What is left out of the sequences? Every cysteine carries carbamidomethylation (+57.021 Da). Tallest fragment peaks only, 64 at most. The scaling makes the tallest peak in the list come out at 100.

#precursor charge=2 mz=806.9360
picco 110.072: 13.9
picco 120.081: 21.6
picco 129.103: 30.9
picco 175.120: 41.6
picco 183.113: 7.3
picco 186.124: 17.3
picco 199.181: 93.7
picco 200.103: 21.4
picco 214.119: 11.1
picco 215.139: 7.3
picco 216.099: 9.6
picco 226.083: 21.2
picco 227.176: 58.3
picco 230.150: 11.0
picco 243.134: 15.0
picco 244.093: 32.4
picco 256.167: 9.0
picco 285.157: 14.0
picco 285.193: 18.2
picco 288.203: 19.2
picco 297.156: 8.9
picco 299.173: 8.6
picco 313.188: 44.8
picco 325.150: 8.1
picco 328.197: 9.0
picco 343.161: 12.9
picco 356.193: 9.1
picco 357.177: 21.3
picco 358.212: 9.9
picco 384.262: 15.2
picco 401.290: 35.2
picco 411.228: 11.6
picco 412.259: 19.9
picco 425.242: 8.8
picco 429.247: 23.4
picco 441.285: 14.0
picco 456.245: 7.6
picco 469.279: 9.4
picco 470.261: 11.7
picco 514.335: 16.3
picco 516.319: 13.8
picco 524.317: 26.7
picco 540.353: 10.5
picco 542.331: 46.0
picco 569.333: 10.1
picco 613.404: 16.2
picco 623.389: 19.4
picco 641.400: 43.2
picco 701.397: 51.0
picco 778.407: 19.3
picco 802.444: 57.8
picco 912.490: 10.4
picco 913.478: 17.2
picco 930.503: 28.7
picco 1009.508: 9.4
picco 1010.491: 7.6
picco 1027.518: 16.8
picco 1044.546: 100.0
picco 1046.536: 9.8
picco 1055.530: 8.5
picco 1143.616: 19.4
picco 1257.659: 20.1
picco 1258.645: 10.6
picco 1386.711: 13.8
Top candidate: LLENVNQTGQDILR, 0.99
Modifications: none
Explained intensity: 58%
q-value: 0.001
Protein: 2-oxoglutarate reductase (NCU01439, Q7RWH3)
Residues: 61-74
Precursor neutral mass: 1611.857 Da
Termini: one end was not made by the enzyme
Order not shown by the fragments: G9-Q10
Ions assigned:
1044.546: y9
199.181: a2
227.176: b2
802.444: y7
701.397: y6
175.120: y1
401.290: y3
244.093: internal EN
930.503: y8
357.177: internal LEN
226.083: internal EN-H2O
1257.659: y11
1143.616: y10
288.203: y2
186.124: internal NV-CO
913.478: y8-NH3
1027.518: y9-NH3
384.262: y3-NH3
243.134: internal LE
516.319: y4
1386.711: y12
343.161: internal ENV
470.261: b4
214.119: internal NV
912.490: b8
569.333: b5
216.099: internal EN-CO
325.150: internal ENV-H2O
456.245: internal LENV
215.139: internal LE-CO

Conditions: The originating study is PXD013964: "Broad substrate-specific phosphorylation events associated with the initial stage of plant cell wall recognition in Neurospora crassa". The sample was sourced from Neurospora crassa. The sample was digested using trypsin. The peptides were measured on Q Exactive.